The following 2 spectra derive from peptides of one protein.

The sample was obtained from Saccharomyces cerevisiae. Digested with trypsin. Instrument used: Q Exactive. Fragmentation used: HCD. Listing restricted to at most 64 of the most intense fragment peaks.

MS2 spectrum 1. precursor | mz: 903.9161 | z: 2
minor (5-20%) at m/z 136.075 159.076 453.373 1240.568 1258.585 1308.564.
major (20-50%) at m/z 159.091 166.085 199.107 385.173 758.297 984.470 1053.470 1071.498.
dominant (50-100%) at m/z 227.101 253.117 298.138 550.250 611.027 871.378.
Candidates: {"YYMYHILSWPEASF": "99%"}
Peak assignments:
136.075,Imm-Y
159.076,int(AS)
159.091,Imm-W
166.085,y1
199.107,int(PE-CO)
227.101,int(PE)
253.117,y2
298.138,int(PEA)
385.173,int(PEAS)
550.250,y5
758.297,b5
871.378,b6
984.470,b7
1053.470,b8-H2O
1071.498,b8

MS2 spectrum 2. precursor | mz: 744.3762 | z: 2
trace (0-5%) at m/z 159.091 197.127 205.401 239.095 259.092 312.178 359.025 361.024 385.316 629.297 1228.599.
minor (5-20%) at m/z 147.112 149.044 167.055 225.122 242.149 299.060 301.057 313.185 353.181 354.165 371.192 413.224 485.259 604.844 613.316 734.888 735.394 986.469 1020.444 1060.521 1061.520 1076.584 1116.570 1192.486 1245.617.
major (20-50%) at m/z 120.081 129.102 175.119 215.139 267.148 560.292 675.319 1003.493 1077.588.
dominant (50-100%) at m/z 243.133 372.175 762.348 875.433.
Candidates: {"LEELQISN(deam)FTHR": "99%"}
Peak assignments:
120.081,Imm-F
175.119,y1
215.139,a2
225.122,b2-H2O
242.149,int(LQ)
243.133,b2
259.092,int(EE)
312.178,y2
353.181,int(ELQ-H2O)
354.165,b3-H2O
371.192,int(ELQ)
372.175,b3
413.224,y3
485.259,b4
560.292,y4
613.316,b5
675.319,y5
762.348,y6
875.433,y7
986.469,y8-NH3
1003.493,y8
1116.570,y9
1228.599,y10-NH3
1245.617,y10

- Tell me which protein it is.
  N-terminal acetyltransferase A complex catalytic subunit ARD1 (ARD1, P07347).

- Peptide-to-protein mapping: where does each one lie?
  YYMYHILSWPEASF (32-45), LEELQISNFTHR (196-207).

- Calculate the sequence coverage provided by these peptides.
  11% of the protein: 26 of 238 residues.